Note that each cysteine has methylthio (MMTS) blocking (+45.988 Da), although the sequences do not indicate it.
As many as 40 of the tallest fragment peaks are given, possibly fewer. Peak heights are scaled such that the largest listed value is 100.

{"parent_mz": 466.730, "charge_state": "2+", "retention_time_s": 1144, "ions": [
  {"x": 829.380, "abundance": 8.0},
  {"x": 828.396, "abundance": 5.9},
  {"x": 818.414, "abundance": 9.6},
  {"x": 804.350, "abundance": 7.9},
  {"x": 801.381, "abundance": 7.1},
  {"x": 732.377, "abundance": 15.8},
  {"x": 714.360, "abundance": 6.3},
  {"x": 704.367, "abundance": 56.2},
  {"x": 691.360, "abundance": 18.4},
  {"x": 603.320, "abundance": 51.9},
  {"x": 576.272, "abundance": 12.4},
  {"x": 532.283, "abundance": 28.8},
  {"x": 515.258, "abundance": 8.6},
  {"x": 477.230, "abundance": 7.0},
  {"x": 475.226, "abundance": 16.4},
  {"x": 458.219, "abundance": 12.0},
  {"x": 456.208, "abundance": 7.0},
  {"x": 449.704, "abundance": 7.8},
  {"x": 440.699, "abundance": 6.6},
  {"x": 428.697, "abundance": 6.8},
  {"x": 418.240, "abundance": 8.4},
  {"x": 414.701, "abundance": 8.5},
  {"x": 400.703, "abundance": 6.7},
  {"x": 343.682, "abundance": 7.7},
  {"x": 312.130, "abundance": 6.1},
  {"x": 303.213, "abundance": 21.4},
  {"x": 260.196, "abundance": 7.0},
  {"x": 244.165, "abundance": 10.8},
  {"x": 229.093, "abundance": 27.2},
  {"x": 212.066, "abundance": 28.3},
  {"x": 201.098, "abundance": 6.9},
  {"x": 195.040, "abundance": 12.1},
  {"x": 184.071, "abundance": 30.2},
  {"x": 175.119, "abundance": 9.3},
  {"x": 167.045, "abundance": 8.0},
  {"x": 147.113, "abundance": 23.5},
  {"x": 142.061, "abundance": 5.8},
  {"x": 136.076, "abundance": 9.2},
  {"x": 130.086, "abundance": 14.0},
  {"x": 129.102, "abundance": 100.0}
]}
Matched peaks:
- y1 +K, 147.113
- y2 +R, 303.213
- y3 +D, 418.240
- y4 +N, 532.283
- y5 +A, 603.320
- y6 +T, 704.367
- y7 +N, 818.414
- b2 +NN, 229.093
- y1-H2O, 129.102
- y1-NH3, 130.086
- y4-NH3, 515.258
- y6-H2O++, 343.682
- y7-NH3, 801.381
- y7-H2O++, 400.703
- b2-NH3, 212.066
- b3-H2O, 312.130
- a2, 201.098
- precursor-NH3++, 458.219
Peptide call: NNTANDRK
Reliability: confident, 99%
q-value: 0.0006 | Source protein: Protease 1 (P15636) | Measured neutral mass: 931.445 Da | Order not shown by the fragments: none

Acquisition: Organism: Marchantia polymorpha. The protein sample was treated with trypsin for digestion. Measured on Orbitrap Exploris 480 (HCD).